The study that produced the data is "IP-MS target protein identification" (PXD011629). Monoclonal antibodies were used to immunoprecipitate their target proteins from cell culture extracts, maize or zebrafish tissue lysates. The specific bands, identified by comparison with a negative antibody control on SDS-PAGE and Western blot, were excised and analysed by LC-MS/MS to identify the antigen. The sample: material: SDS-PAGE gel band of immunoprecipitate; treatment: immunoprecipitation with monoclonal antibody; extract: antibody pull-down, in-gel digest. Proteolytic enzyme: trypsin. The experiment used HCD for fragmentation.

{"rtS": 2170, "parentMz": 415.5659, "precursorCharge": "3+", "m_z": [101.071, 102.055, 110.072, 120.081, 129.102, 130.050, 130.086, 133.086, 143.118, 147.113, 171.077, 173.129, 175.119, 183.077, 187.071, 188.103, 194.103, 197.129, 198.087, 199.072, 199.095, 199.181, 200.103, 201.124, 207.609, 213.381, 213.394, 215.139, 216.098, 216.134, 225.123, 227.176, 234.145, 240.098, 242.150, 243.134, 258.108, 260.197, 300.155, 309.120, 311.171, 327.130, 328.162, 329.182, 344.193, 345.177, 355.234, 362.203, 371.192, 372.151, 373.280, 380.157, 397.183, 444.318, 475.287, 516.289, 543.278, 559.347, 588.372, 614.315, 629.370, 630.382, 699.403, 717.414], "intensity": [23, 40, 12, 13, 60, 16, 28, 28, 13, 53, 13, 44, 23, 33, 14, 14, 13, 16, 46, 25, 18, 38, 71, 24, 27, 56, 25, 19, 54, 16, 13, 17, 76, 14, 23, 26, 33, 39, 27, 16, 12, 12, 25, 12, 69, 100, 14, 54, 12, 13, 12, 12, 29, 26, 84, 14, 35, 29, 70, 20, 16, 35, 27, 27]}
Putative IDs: {"AQQSLELIQSK": "99%"}
Modified residues: none | Formula: C53H93N15O19 | Calculated monoisotopic mass: 1243.6772 Da | Error: -1.1 ppm | Explained intensity: 48% | Backbone bonds with an ion: 8 of 10 | Source protein: Kinectin (KTN1, Q86UP2) | Protein positions: 1286-1296
Identified fragments: 101.071: immonium Q, 102.055: immonium E, 129.102: y1-H2O, 130.086: y1-NH3, 147.113: y1, 183.077: b2-NH3, 200.103: b2, 216.134: y2-H2O, 234.145: y2, 311.171: int QSL-H2O, 328.162: b3, 329.182: int QSL, 344.193: y3-H2O, 345.177: y3-NH3, 355.234: int LIQ, 362.203: y3, 397.183: b4-H2O, 475.287: y4, 588.372: y5, 699.403: y6-H2O, 717.414: y6
Likely interfering peptide: KAVDEAADALLK (3+, m/z 415.23): 260.197: y2, 373.280: y3, 444.318: y4, 543.278: b5, 559.347: y5, 614.315: b6, 630.382: y6